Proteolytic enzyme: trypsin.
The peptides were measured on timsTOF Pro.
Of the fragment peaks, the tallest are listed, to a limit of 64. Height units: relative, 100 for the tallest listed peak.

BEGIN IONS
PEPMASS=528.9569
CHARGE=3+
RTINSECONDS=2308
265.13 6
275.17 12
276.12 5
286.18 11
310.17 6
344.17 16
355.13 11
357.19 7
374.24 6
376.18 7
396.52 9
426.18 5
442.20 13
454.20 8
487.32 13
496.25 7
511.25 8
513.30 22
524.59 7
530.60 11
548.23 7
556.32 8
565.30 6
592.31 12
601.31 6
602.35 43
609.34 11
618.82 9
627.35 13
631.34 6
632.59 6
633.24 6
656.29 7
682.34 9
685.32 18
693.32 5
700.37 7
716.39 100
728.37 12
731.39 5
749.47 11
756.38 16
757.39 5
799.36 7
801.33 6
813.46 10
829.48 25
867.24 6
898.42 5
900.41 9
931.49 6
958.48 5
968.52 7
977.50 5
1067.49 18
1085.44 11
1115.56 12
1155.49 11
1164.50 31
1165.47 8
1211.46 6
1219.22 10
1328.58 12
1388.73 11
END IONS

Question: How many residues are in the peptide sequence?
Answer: Number of residues: 14.

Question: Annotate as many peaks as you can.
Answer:
275.17	y2 +QK
374.24	y3 +V
487.32	y4 +L
602.35	y5 +D
716.39	y6 +N
829.48	y7 +L
513.30	b5
627.35	b6 +N
756.38	b7 +E
592.31	y10-NH3++
609.34	b6-H2O
286.18	internal TLA

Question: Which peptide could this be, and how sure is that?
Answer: VTLAQNELNDLVQK
P(correct): 0.99

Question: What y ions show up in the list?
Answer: y2, y3, y4, y5, y6 and y7.

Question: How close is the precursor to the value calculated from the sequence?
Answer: Calc. m/z 528.9579, error -1.9 ppm.

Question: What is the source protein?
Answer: Outer membrane protein beta-barrel domain-containing protein (Fjoh_1789, A5FIZ8), residues 87 to 100.

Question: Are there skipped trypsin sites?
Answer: No, none.